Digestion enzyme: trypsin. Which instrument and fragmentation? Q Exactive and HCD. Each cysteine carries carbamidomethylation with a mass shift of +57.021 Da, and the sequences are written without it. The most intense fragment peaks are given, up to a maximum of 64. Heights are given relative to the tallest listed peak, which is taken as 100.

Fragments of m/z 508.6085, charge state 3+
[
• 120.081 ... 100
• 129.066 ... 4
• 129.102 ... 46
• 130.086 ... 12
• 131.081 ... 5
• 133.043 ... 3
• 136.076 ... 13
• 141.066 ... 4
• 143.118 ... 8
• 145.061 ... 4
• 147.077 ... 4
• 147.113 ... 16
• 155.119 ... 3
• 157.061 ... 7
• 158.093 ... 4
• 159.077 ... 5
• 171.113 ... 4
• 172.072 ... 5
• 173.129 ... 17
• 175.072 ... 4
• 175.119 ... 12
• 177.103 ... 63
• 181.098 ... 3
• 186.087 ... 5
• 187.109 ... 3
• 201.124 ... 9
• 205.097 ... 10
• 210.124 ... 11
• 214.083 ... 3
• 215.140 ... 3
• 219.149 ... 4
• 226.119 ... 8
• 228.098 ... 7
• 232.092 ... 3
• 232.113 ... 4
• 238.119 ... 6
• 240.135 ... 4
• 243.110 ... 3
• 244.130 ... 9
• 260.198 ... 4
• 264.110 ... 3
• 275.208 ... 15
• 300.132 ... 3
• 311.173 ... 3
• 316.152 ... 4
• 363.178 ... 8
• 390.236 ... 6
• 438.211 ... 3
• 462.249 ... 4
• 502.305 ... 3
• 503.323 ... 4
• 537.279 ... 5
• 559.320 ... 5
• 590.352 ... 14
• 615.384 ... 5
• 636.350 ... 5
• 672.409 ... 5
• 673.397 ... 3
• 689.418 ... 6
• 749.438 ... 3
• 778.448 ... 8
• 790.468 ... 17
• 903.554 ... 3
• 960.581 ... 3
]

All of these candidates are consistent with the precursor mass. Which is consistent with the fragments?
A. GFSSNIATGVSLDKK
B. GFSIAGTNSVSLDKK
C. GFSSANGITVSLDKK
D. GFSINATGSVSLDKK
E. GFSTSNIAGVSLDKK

Choice C (GFSSANGITVSLDKK).

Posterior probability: 99%
Assignments:
* 120.081 = F immonium
* 129.102 = y1-H2O
* 130.086 = y1-NH3
* 131.081 = internal SA-CO
* 141.066 = internal SA-H2O
* 143.118 = internal GI-CO
* 147.077 = internal SS-CO
* 147.113 = y1
* 157.061 = internal SS-H2O
* 158.093 = internal AN-CO
* 159.077 = internal SA
* 171.113 = internal GI
* 172.072 = internal NG
* 173.129 = internal TV-CO
* 175.072 = internal SS
* 177.103 = a2
* 186.087 = internal AN
* 187.109 = y3-NH3++
* 201.124 = internal TV
* 205.097 = b2
* 215.140 = internal IT
* 243.110 = internal ANG
* 244.130 = internal DK
* 275.208 = y2
* 316.152 = internal SLD
* 390.236 = y3
* 503.323 = y4
* 590.352 = y5
* 689.418 = y6
* 790.468 = y7
* 903.554 = y8
* 960.581 = y9